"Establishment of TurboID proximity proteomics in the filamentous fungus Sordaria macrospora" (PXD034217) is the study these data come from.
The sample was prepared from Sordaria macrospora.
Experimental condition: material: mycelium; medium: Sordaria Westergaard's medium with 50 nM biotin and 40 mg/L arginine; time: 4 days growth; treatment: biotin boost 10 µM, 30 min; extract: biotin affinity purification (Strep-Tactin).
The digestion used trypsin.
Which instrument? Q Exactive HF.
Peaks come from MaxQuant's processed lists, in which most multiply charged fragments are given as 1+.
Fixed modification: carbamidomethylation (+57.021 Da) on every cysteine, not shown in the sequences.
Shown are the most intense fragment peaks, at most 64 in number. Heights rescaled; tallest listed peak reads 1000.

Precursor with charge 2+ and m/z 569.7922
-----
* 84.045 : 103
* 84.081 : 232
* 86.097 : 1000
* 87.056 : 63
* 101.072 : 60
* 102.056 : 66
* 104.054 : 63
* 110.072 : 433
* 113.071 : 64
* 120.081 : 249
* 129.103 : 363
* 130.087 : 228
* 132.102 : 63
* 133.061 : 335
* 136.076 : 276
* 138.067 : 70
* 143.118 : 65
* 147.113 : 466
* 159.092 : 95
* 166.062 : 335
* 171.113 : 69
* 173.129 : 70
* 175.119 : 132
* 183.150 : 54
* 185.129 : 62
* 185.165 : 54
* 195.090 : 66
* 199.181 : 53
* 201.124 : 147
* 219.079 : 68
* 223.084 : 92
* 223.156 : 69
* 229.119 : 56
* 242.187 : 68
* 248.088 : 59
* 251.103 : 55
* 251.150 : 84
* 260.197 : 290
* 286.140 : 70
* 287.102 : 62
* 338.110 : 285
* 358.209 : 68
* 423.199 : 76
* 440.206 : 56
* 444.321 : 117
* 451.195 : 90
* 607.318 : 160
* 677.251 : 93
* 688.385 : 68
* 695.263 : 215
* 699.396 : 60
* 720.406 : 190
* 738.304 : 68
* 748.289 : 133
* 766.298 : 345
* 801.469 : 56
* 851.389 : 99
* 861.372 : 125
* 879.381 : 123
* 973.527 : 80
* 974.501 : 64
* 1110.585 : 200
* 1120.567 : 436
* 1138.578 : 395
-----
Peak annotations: immonium E-H2O (84.045) | immonium K-NH3 (84.081) | immonium L/I (86.097) | immonium E (102.056) | immonium H (110.072) | y1-H2O (129.103) | y1-NH3 (130.087) | a1 (138.067) | y1 (147.113) | b1 (166.062) | internal AL (185.129) | a2 (195.090) | internal DI-CO (201.124) | b2 (223.084) | internal DI (229.119) | y2-H2O (242.187) | y2 (260.197) | internal GDI (286.140) | b3 (338.110) | a4 (423.199) | y4 (444.321) | b4 (451.195) | b6-H2O (677.251) | y6 (688.385) | b6 (695.263) | a7 (738.304) | b7-H2O (748.289) | b7 (766.298) | y7 (801.469) | a8 (851.389) | b8-H2O (861.372) | b8 (879.381) | y9 (973.527) | precursor (1138.578)
Top hit: (fo)-HGDIEDALLK
Conf.: 90%
Modifications: formylation on the N-terminus
Molecular formula: C49H79N13O18
Intensity explained: 66%
Backbone bonds with an ion: 8 of 9
From protein: Uncharacterized protein (SMACR_02856, A0A8S8ZPR3)
Location: 44-53
Species: Sordaria macrospora
Precursor neutral mass: 1137.570 Da
Order not fixed by the main ion series: E5-D6